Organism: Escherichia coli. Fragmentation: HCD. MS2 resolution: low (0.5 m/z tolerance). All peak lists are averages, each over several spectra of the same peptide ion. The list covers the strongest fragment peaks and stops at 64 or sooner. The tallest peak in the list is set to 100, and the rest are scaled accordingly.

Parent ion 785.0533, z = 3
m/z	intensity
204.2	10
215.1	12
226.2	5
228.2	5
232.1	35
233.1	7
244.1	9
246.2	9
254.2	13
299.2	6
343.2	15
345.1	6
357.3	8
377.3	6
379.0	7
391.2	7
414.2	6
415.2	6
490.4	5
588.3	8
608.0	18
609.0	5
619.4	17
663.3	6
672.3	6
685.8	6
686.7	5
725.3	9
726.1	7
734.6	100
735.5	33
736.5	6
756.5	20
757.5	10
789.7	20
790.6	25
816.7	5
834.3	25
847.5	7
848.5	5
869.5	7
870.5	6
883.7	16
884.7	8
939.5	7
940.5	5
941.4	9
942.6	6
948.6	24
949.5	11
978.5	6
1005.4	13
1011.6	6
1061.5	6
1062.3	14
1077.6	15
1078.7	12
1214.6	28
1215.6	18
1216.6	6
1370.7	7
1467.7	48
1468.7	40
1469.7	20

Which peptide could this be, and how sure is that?
AC(+57.02)LNEVAQPGVHETLDELTTR (prob. 99%)

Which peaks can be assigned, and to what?
y3 (377.3), y4 (490.4), y5 (619.4), y7 (847.5), y8 (948.6), y9 (1077.6), y10 (1214.6), y10++ (608.0), y12 (1370.7), y12++ (685.8), y13 (1467.7), y13++ (734.6), y15++ (834.3), y16++ (883.7), y18++ (1005.4), y19++ (1061.5), b2 (232.1), b3 (345.1), b5 (588.3), y14-H2O++ (789.7), b2-NH3 (215.1), a2 (204.2), y8 iso1 (949.5), y9 iso1 (1078.7), y10 iso1 (1215.6), y13 iso1 (1468.7)